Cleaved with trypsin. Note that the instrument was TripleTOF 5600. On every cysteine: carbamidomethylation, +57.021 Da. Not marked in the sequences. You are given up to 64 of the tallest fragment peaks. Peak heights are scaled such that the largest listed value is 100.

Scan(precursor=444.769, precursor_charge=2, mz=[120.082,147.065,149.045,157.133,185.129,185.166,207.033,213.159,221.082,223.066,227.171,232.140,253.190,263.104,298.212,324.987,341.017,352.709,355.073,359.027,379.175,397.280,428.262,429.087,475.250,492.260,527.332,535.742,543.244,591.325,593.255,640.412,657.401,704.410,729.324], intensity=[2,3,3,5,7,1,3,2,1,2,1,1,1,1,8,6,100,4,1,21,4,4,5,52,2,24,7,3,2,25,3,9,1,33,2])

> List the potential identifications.
ALLVLM[Oxidation]GR, probability 99%

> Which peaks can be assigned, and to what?
a2 = 157.133 | b2 = 185.129 | y2 = 232.140 | b3 = 298.212 | y6^2 = 352.709 | y3 = 379.175 | b4 = 397.280 | y4-CH4SO = 428.262 | y4 = 492.260 | y5-CH4SO = 527.332 | y5 = 591.325 | y6-CH4SO = 640.412 | b6 = 657.401 | y6 = 704.410

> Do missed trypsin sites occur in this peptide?
No, none.

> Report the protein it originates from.
Profilin (PFN3, K4IWU4), residues 106 to 113.

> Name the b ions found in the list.
b2, b3, b4 and b6.

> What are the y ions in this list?
y2, y3, y4, y5 and y6.